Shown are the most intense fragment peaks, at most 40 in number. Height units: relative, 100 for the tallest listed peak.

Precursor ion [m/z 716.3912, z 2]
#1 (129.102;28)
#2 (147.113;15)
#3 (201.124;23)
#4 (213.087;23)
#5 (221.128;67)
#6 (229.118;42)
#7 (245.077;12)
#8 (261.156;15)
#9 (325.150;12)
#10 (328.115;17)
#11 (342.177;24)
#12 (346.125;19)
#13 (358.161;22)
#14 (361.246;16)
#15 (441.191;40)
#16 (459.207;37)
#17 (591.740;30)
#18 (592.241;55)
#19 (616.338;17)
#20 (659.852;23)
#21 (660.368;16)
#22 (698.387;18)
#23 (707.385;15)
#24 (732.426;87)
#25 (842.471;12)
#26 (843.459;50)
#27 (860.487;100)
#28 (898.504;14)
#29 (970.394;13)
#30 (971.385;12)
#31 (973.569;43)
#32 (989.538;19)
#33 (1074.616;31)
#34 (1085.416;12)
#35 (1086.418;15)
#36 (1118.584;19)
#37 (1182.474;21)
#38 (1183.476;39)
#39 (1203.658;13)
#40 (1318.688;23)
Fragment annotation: y1+ (147.113), y3+ (361.246), y7+ (732.426), y8+ (860.487), y9+ (973.569), y10+ (1074.616), y11+ (1203.658), y12+ (1318.688), y12++ (659.852), b2+ (229.118), b3+ (358.161), b4+ (459.207), y1-H2O+ (129.102), y8-H2O+ (842.471), y8-NH3+ (843.459), a2+ (201.124), parent-H2O++ (707.385), int. DE (245.077), int. DET-H2O (328.115), int. DET (346.125)
First choice: IDETIQGNSLTLK, probability 0.99
Mods: none
Elemental formula: C61H106N16O23
Error: +4.3 ppm
Explained intensity: 57%
Bonds covered: 8 of 12
Source protein: tRNA-2-methylthio-N(6)-dimethylallyladenosine synthase (miaB, F0RCB9)
Precursor neutral mass: 1430.768 Da

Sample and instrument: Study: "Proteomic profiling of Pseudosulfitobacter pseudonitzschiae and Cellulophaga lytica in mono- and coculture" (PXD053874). Organisms in this study: Cellulophaga lytica and Pseudosulfitobacter pseudonitzschiae. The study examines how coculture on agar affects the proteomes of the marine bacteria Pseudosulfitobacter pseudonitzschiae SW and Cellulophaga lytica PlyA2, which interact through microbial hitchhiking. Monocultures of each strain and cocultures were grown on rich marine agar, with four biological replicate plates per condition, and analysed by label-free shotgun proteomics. The sample: material: cells from agar colonies; medium: RMAR agar (1.2% agar). Digestion enzyme: trypsin. For these measurements the instrument was Orbitrap Exploris 480 and fragmentation was done by HCD.